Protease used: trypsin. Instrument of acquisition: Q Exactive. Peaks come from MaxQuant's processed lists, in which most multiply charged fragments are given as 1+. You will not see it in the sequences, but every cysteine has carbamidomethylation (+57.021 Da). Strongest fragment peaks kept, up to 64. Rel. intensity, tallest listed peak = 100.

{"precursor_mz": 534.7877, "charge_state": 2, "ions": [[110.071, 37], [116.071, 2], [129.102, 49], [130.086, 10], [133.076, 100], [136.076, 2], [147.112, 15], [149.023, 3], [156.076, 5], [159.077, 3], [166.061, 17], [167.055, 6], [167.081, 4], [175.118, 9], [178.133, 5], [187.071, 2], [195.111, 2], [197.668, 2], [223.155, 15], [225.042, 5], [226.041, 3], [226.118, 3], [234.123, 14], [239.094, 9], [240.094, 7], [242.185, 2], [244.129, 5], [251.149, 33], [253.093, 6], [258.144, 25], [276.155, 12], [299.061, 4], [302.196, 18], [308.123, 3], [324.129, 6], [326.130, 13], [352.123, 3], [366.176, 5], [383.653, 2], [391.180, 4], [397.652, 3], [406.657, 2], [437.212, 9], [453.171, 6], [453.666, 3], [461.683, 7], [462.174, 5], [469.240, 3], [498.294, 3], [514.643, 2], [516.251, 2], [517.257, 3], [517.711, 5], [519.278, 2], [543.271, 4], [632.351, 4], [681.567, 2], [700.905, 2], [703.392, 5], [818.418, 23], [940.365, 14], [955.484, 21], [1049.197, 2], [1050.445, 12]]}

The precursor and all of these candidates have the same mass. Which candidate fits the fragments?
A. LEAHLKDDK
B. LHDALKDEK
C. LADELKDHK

Candidate B, LHDALKDEK.

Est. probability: 0.99
Assignments: 147.112: y1 | 276.155: y2 | 391.180: y3 | 519.278: y4 | 632.351: y5 | 703.392: y6 | 818.418: y7 | 955.484: y8 | 251.149: b2 | 366.176: b3 | 437.212: b4 | 129.102: y1-H2O | 130.086: y1-NH3 | 258.144: y2-H2O | 469.240: y8-H2O²⁺ | 223.155: a2 | 324.129: int. HDA | 110.071: Imm-H